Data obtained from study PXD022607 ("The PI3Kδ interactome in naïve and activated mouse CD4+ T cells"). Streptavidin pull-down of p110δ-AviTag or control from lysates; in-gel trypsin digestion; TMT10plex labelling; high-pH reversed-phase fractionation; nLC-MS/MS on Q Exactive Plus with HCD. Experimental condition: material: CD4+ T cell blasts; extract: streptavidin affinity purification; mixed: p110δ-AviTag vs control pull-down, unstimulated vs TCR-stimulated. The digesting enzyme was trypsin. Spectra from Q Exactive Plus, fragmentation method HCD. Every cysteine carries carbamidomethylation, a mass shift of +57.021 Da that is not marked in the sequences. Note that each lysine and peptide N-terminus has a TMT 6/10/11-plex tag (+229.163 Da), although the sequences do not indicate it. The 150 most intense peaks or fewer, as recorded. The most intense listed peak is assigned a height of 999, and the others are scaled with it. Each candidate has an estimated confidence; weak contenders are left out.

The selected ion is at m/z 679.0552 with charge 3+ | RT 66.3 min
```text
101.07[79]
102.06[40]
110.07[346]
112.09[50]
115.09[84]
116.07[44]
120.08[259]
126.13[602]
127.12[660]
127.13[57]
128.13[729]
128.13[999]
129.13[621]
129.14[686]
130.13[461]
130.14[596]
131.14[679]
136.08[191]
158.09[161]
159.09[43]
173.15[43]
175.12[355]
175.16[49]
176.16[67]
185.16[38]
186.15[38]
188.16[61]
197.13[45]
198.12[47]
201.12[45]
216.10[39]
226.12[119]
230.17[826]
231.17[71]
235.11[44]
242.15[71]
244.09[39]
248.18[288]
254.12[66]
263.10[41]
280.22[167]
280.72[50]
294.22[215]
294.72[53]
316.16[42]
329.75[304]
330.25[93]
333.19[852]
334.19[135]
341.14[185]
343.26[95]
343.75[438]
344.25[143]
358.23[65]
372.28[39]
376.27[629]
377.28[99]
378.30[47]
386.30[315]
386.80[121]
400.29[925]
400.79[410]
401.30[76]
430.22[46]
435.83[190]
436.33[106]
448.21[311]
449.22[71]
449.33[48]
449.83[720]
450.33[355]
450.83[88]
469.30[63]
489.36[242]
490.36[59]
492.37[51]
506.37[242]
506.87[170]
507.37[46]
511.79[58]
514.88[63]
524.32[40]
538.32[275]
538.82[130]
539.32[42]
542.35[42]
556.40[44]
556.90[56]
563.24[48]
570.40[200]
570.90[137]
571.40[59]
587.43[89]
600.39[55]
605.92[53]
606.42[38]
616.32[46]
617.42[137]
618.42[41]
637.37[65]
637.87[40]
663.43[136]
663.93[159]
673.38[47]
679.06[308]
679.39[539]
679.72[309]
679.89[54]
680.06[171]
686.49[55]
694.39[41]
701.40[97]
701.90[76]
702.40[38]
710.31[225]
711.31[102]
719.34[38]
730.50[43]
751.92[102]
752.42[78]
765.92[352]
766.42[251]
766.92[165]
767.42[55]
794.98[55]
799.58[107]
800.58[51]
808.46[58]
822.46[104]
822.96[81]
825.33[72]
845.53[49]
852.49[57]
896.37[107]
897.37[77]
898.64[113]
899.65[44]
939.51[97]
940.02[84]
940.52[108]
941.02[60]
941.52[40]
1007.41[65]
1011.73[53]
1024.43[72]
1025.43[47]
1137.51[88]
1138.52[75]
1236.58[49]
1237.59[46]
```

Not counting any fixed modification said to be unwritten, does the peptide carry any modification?
None to report.

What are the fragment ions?
175.12 is y1 | 333.19 is y3 | 448.21 is y4 | 563.24 is y5 | 710.31 is y6 | 825.33 is y7 | 896.37 is y8 | 1024.43 is y9 | 1137.51 is y10 | 1236.58 is y11 | 587.43 is b1 | 294.22 is b1^2+ | 686.49 is b2 | 343.75 is b2^2+ | 799.58 is b3 | 400.29 is b3^2+ | 898.64 is b4 | 449.83 is b4^2+ | 1011.73 is b5 | 506.37 is b5^2+ | 570.40 is b6^2+ | 605.92 is b7^2+ | 663.43 is b8^2+ | 158.09 is y1-NH3 | 316.16 is y3-NH3 | 216.10 is y4-NH3^2+ | 1007.41 is y9-NH3 | 673.38 is precursor-NH3^3+ | 679.06 is precursor^3+ | 235.11 is int(DF-CO) | 242.15 is int(IQ) | 263.10 is int(DF) | 101.07 is imm(Q) | 112.09 is imm(R-NH3) | 120.08 is imm(F) | 230.17 is intact tag | 126.13 is reporter | 127.12 is reporter | 127.13 is reporter | 128.13 is reporter | 128.13 is reporter | 129.13 is reporter | 129.14 is reporter | 130.13 is reporter | 130.14 is reporter | 131.14 is reporter | 231.17 is intact tag isotope | 294.72 is b1^2+ isotope | 334.19 is y3 isotope | 344.25 is b2^2+ isotope | 400.79 is b3^2+ isotope | 401.30 is b3^2+ 2nd isotope | 449.22 is y4 isotope | 450.33 is b4^2+ isotope | 450.83 is b4^2+ 2nd isotope | 506.87 is b5^2+ isotope | 507.37 is b5^2+ 2nd isotope | 570.90 is b6^2+ isotope | 571.40 is b6^2+ 2nd isotope | 606.42 is b7^2+ isotope | 663.93 is b8^2+ isotope | 679.39 is precursor^3+ isotope | 679.72 is precursor^3+ 2nd isotope | 680.06 is precursor^3+ 3rd isotope | 711.31 is y6 isotope | 800.58 is b3 isotope | 897.37 is y8 isotope | 899.65 is b4 isotope | 1025.43 is y9 isotope | 1138.52 is y10 isotope | 1237.59 is y11 isotope

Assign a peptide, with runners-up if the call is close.
KVLVIQADFDDGTR
How sure: near certain
Alternative assignments: none in contention